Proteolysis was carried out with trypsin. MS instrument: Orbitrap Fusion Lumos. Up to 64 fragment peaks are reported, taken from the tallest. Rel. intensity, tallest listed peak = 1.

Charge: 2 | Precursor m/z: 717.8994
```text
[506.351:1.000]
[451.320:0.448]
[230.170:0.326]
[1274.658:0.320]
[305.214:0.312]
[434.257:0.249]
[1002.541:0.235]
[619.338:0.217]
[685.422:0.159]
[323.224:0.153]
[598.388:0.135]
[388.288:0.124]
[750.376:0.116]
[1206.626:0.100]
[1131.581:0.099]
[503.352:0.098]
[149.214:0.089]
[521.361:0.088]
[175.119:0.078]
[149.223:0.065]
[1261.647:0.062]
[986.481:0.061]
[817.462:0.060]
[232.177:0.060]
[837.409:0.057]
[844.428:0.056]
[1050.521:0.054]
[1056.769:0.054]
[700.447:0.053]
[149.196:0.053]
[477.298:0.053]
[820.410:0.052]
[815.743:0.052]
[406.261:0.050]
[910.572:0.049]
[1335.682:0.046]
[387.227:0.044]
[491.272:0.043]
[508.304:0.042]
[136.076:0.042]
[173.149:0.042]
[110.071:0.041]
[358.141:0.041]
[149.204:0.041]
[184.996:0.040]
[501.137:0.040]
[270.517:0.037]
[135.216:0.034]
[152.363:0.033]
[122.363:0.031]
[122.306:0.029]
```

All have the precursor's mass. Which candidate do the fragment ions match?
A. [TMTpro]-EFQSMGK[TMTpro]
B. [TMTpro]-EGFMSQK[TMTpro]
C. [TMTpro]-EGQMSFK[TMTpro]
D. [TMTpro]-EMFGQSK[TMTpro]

C ([TMTpro]-EGQMSFK[TMTpro]).

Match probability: 0.99
Peak identities:
ion	m/z
y1	451.320
cleaved tag	305.214
b1	434.257
b3	619.338
y3	685.422
y2	598.388
b4	750.376
b5	837.409
a1	406.261